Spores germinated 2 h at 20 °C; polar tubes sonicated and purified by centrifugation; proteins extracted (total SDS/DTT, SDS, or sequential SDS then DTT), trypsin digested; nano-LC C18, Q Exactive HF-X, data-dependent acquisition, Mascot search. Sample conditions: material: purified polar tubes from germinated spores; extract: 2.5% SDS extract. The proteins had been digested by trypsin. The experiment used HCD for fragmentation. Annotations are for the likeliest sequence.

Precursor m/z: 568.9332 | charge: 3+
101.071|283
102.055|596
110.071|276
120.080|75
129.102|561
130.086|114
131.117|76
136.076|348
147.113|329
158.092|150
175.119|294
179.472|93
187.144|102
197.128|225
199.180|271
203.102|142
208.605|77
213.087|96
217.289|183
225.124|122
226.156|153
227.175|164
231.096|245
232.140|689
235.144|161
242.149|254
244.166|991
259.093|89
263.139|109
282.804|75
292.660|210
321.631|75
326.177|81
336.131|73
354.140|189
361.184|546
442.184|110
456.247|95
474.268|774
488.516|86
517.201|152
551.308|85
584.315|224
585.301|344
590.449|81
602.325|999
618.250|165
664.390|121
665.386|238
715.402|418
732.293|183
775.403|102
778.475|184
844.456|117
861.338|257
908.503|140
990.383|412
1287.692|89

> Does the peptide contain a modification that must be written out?
Modifications to report: none.

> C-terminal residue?
Residue: arginine (R).

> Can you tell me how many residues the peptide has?
Number of residues: 14.

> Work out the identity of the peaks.
  175.119 y1
  232.140 y2
  361.184 y3
  474.268 y4
  602.325 y5
  715.402 y6
  844.456 y7
  354.140 b3
  517.201 b4
  618.250 b5
  732.293 b6
  861.338 b7
  990.383 b8
  158.092 y1-NH3
  584.315 y5-H2O
  585.301 y5-NH3
  292.660 y5-H2O++
  336.131 b3-H2O
  231.096 internal EE-CO
  242.149 internal IQ
  259.093 internal EE
  101.071 Q immonium
  102.055 E immonium
  110.071 H immonium
  136.076 Y immonium

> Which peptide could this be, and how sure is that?
1. SEHYTNEEIQIEGR	confident, 99%

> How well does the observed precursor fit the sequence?
m/z (calc) = 568.9323; error = +1.6 ppm.

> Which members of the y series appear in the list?
y1, y2, y3, y4, y5, y6 and y7.

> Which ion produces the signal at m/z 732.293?
The peak at m/z 732.293 comes from b6, that is, the first 6 residues (SEHYTN), charge 1+.